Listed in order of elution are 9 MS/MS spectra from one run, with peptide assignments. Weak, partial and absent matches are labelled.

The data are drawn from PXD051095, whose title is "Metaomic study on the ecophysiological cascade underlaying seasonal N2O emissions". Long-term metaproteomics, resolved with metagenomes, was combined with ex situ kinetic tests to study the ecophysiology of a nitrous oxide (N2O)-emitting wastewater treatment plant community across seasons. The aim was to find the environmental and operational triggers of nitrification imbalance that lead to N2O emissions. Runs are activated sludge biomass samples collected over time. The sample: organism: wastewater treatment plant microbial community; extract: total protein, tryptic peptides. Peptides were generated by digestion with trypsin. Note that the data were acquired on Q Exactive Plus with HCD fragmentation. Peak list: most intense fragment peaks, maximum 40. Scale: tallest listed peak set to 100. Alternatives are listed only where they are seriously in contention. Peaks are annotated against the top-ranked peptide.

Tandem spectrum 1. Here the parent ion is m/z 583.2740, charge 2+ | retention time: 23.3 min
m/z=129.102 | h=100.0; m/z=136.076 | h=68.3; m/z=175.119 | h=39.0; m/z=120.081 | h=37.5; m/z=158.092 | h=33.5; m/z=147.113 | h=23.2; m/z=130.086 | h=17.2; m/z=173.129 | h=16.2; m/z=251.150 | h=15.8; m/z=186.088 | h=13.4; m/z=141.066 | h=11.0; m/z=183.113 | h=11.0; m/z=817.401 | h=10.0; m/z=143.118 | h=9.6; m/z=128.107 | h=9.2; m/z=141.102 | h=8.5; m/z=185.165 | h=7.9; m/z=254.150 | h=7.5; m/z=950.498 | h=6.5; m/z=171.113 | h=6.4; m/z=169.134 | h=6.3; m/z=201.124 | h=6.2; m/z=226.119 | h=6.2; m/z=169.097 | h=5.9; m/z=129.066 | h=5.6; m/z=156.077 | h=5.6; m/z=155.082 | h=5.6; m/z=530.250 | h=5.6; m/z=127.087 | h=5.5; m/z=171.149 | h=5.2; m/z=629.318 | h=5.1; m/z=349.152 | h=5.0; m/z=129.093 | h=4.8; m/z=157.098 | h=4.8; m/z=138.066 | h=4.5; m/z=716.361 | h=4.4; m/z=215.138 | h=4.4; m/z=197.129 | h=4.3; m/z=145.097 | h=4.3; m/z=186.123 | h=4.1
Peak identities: {"y1 +R": 175.119, "y4 +MSH": 530.250, "y5 +V": 629.318, "y6 +S": 716.361, "y7 +T": 817.401, "b2 +NA": 186.088, "b3 +Y": 349.152, "a2": 158.092, "immonium Y": 136.076}
Call: NAYTSVMSHR (high, 90%)
Mods: none | Protein: Enolase (eno, R4YYD2)

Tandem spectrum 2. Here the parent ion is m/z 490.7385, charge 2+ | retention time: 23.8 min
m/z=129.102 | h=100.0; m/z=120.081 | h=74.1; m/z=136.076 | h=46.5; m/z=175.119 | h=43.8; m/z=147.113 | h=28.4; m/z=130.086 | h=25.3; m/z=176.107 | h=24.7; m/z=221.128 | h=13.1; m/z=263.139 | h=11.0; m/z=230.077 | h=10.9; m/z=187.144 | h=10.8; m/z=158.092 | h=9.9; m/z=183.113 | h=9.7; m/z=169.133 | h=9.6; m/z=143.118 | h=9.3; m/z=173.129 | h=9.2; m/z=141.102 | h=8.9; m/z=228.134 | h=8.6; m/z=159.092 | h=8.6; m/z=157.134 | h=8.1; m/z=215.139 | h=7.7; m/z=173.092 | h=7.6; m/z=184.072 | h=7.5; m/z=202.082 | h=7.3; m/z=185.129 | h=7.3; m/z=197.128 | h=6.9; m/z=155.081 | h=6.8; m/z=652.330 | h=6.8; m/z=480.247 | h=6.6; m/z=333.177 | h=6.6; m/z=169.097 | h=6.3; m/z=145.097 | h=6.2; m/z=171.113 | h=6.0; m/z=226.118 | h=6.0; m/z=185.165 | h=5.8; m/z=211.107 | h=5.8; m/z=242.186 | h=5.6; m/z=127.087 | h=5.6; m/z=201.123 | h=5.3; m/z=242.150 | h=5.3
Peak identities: {"y1 +K": 147.113, "y3 +GE": 333.177, "y4 +F": 480.247, "y6 +TA": 652.330, "b2 +ND": 230.077, "y1-H2O": 129.102, "y1-NH3": 130.086, "a2": 202.082, "immonium F": 120.081}
Call: NDVTAFGEK (high, 85%); alternatively other (very low, 15%)
Mods: none | Protein: Ammonia monooxygenase subunit A (SAMN06296273_0178, A0A285C1U6)

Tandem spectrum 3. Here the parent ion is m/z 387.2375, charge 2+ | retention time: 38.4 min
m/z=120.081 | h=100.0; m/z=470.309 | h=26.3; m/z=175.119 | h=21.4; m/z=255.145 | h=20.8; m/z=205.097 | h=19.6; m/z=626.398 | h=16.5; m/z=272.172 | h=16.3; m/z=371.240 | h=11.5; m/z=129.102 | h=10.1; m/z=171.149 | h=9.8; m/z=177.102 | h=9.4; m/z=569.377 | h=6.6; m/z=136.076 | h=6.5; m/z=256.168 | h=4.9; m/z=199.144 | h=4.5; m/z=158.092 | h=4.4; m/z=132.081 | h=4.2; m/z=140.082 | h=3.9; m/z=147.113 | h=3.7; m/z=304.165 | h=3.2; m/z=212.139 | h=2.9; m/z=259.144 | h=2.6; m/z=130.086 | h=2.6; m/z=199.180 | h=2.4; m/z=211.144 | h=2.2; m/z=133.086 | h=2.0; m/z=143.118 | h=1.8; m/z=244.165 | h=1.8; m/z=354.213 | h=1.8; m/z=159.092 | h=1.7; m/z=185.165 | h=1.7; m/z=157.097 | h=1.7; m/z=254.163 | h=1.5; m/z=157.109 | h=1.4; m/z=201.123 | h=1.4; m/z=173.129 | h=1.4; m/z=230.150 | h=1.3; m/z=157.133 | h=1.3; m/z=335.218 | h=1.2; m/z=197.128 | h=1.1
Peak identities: {"y1 +R": 175.119, "y2 +P": 272.172, "y3 +V": 371.240, "y4 +V": 470.309, "y5 +V": 569.377, "y6 +G": 626.398, "b2 +FG": 205.097, "b3 +V": 304.165, "y1-H2O": 157.109, "y1-NH3": 158.092, "y2-H2O": 254.163, "y2-NH3": 255.145, "y3-NH3": 354.213, "a2": 177.102, "internal-GV-CO": 129.102, "internal-GV": 157.097, "internal-VV-CO": 171.149, "internal-VP": 197.128, "internal-VV": 199.144, "immonium F": 120.081}
Call: FGVVVPR (high, 95%)
Mods: none | Protein: Succinate--CoA ligase [ADP-forming] subunit beta (sucC, A0A5S4EGN4)

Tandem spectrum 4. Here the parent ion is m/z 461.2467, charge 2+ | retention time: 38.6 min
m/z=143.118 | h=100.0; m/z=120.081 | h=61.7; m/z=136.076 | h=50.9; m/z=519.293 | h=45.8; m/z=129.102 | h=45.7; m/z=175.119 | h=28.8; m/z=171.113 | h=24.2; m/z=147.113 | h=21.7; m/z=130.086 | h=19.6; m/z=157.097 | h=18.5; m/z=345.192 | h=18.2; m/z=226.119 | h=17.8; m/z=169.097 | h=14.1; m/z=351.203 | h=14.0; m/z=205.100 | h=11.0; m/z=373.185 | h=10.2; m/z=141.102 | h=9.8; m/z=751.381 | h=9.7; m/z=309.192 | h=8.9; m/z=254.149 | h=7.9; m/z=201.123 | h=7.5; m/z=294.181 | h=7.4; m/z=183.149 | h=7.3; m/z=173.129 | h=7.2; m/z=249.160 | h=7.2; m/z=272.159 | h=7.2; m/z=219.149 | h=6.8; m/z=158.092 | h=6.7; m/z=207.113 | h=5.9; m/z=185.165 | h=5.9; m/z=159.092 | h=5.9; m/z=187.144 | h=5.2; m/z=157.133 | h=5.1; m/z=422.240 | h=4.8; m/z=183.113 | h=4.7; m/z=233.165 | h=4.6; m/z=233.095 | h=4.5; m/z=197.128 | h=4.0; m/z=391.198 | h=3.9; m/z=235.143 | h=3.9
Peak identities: {"y1 +K": 147.113, "y2 +F": 294.181, "y3 +G": 351.203, "y4 +A": 422.240, "y5 +P": 519.293, "y7 +TM": 751.381, "b2 +AV": 171.113, "b3 +T": 272.159, "y1-H2O": 129.102, "y1-NH3": 130.086, "b3-H2O": 254.149, "a2": 143.118, "internal-PA-CO": 141.102, "internal-PA": 169.097, "internal-VT-CO": 173.129, "internal-VT-H2O": 183.113, "internal-VT": 201.123, "internal-TM-CO": 205.100, "internal-PAG": 226.119, "internal-TM": 233.095, "internal-PAGF": 373.185, "immonium F": 120.081}
Call: AVTMPAGFK (very high, 98%)
Mods: none | Protein: Acyl-CoA dehydrogenase (E4Q23_11240, A0ABX1TVH6)

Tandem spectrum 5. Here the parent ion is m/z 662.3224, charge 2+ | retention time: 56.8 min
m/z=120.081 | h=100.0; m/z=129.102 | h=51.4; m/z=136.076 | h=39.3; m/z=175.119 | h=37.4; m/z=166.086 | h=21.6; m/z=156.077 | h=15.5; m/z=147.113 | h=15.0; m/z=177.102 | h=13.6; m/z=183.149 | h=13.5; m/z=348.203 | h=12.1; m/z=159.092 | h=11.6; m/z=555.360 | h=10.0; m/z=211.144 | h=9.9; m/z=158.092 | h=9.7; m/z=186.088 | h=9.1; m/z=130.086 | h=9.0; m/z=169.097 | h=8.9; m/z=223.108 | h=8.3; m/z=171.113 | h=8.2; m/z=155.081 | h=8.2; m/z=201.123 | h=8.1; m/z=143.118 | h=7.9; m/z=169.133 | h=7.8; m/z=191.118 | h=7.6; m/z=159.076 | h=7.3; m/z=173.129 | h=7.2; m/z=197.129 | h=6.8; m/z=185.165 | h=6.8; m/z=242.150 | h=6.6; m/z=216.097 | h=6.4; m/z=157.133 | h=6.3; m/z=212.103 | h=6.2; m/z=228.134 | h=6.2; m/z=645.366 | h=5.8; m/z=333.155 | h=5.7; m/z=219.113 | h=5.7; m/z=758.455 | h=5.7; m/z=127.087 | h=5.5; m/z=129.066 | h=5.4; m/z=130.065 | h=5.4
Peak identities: no assignments
Call: not identified

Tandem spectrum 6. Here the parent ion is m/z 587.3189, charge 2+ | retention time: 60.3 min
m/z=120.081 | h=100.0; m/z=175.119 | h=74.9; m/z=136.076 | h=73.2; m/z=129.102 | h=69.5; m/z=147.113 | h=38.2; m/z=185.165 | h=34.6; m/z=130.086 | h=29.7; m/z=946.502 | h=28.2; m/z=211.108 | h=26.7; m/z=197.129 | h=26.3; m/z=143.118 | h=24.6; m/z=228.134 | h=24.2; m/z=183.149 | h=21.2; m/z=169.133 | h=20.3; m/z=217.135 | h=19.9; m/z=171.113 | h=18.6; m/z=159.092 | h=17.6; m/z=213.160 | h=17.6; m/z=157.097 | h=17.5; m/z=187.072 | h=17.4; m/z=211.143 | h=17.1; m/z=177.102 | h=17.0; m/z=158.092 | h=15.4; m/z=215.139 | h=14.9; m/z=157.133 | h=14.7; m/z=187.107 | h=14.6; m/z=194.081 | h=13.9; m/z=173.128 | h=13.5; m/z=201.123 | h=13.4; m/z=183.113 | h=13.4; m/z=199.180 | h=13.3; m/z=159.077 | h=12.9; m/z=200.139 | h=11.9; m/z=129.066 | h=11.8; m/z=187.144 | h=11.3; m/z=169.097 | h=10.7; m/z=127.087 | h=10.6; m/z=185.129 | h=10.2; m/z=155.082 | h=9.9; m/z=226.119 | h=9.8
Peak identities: no assignments
Call: no confident match

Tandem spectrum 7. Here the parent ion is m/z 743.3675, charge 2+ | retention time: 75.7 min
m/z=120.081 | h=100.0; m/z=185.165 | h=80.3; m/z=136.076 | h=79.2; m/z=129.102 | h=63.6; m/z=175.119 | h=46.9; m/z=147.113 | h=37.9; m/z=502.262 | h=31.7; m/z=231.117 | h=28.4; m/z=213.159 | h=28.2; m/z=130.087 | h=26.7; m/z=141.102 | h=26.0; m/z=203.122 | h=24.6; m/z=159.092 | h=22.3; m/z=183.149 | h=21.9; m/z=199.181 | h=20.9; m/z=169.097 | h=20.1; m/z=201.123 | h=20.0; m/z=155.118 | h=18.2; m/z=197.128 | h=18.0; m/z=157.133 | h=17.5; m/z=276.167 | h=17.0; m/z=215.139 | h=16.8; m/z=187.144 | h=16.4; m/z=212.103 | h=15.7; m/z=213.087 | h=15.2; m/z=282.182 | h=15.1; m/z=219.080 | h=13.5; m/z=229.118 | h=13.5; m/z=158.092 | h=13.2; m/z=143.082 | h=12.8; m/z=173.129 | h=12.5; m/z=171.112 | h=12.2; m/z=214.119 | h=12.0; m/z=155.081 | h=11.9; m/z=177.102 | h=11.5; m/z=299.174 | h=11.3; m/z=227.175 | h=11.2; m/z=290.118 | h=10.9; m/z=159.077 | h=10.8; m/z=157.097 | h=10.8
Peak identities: no assignments
Call: no confident match

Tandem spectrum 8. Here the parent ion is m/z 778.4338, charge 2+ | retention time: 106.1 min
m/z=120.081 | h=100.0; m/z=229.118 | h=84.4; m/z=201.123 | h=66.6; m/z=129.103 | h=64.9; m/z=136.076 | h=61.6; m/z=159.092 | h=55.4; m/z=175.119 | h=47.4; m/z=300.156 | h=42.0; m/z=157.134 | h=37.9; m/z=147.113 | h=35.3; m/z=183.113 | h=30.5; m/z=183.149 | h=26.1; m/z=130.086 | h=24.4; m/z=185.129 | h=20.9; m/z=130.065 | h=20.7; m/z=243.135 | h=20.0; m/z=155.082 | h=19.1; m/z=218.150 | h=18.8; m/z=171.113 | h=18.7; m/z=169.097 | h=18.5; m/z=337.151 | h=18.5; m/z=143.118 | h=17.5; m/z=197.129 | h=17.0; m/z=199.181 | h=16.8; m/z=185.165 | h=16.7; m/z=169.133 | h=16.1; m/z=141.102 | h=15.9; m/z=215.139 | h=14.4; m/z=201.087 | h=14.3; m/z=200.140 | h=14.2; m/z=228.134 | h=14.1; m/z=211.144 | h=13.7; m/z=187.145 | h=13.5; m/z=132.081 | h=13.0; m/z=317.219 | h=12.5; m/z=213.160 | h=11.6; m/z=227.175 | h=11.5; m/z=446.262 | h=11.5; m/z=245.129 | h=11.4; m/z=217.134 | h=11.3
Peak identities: {"y1 +K": 147.113, "y2 +A": 218.150, "y3 +V": 317.219, "y4 +E": 446.262, "b2 +VE": 229.118, "b3 +A": 300.156, "y1-H2O": 129.103, "y1-NH3": 130.086, "y2-H2O": 200.140, "a2": 201.123}
Call: VEALELDNLIEVAK (high, 85%); alternatively other (very low, 15%)
Mods: none

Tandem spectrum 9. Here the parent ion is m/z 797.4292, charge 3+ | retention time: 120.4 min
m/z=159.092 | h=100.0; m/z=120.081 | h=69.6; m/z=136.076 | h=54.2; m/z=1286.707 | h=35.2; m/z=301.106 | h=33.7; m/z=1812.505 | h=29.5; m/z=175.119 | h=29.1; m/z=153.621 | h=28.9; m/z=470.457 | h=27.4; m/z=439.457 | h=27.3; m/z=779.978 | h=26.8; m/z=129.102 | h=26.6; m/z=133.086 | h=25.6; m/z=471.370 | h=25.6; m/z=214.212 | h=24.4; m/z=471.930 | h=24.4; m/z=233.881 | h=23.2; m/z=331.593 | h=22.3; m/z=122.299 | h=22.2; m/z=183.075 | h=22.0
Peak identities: no assignments
Call: not identified